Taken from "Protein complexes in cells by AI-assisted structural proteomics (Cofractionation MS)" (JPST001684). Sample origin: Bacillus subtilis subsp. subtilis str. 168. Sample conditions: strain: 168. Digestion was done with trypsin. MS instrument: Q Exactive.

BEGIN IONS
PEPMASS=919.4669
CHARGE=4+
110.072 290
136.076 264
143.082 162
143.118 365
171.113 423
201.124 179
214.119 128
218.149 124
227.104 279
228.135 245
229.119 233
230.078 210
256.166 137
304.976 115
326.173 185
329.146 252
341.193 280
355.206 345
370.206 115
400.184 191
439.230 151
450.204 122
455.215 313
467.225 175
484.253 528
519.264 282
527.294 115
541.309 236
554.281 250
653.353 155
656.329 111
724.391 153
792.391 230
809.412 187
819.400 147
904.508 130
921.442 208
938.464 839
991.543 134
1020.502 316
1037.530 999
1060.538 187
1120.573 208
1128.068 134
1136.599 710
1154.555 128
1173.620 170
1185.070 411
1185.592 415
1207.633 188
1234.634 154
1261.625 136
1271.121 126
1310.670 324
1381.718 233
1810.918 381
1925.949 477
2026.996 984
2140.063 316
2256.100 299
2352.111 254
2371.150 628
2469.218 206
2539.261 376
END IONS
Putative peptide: unidentified
Precursor neutral mass: 3673.838 Da